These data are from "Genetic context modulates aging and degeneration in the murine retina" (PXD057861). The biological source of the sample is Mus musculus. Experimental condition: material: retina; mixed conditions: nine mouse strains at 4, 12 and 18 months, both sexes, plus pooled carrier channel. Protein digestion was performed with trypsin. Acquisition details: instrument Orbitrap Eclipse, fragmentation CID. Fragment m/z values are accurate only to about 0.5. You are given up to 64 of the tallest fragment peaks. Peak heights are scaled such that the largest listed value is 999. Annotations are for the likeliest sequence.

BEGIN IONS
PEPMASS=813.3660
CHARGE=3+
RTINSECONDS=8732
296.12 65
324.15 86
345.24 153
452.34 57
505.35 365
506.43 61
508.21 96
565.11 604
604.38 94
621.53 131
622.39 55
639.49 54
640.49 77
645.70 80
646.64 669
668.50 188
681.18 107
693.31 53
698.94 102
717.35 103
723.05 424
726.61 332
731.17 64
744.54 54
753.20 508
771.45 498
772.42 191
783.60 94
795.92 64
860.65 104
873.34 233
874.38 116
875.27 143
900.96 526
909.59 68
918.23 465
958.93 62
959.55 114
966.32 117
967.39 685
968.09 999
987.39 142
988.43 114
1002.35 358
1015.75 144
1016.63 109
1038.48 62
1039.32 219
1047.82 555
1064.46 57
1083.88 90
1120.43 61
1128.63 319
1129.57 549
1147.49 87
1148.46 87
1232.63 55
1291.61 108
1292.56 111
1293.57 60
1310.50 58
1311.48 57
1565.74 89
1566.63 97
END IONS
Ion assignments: 345.24 = y2, 505.35 = y3, 604.38 = y4, 873.34 = y7, 987.39 = y8, 1147.49 = y9, 1310.50 = y10, 452.34 = b1, 640.49 = b3, 771.45 = b4, 1128.63 = b7, 1291.61 = b8, 646.64 = b8++, 726.61 = b9++, 1565.74 = b10, 783.60 = b10++, 860.65 = b12++, 918.23 = b13++, 967.39 = b14++, 1047.82 = b15++, 1292.56 = y10-H2O, 717.35 = b9-H2O++, 1038.48 = b15-H2O++, 506.43 = y3 isotope, 772.42 = b4 isotope, 874.38 = y7 isotope, 988.43 = y8 isotope, 1293.57 = y10-H2O isotope, 1311.48 = y10 isotope, 1566.63 = b10 isotope
Peptide: (+304.21)-FSTMPFLYC(+57.02)NPGDVC(+57.02)YY (confidence 0.99)
Molecular formula: C106[13C]7H157N21[15N]2O31S3 | Calculated mass: 2437.0754 Da | Precursor error: +0.3 ppm | Explained intensity: 49% | Backbone bonds with an ion: 11 of 16 | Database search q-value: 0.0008 | Species: Mus musculus | Order not shown by the fragments: S2-T3, P5-L7, P11-G12